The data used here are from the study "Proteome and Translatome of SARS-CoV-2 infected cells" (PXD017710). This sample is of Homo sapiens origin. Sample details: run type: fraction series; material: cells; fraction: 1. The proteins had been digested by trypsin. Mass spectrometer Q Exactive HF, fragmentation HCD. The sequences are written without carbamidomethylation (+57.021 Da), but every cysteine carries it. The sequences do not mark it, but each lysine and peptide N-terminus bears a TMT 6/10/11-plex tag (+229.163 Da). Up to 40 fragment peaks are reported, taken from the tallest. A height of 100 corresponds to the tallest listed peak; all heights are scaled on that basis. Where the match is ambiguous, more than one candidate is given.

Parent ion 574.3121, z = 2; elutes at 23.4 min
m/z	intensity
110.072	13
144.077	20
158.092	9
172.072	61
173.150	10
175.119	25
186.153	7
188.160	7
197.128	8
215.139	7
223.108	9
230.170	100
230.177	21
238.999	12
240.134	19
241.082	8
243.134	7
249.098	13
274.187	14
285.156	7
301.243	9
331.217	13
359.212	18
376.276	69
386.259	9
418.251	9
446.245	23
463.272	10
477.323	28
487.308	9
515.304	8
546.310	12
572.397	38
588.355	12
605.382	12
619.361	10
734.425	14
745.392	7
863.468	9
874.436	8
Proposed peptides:
- ELGSEEVR, high
Molecular formula: C45[13C]4H83N12[15N]O18
Calculated monoisotopic mass: 1146.6084 Da
Matched intensity: 28%
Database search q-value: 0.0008
From protein: Zinc finger and BTB domain-containing protein 14 (ZBTB14, O43829)
Species: Homo sapiens
Observed mass: 1146.610 Da
Residues the ladder does not order: L2-E5
Peak labels:
110.072	13	n/a
144.077	20	n/a
158.092	9	y1-NH3
172.072	61	n/a
173.150	10	n/a
175.119	25	y1
186.153	7	n/a
188.160	7	n/a
197.128	8	n/a
215.139	7	n/a
223.108	9	n/a
230.170	100	cleaved tag
230.177	21	n/a
238.999	12	n/a
240.134	19	n/a
241.082	8	n/a
243.134	7	n/a
249.098	13	n/a
274.187	14	y2
285.156	7	n/a
301.243	9	n/a
331.217	13	a1
359.212	18	b1
376.276	69	n/a
386.259	9	n/a
418.251	9	n/a
446.245	23	n/a
463.272	10	n/a
477.323	28	n/a
487.308	9	n/a
515.304	8	n/a
546.310	12	n/a
572.397	38	n/a
588.355	12	n/a
605.382	12	n/a
619.361	10	n/a
734.425	14	n/a
745.392	7	b5
863.468	9	n/a
874.436	8	b6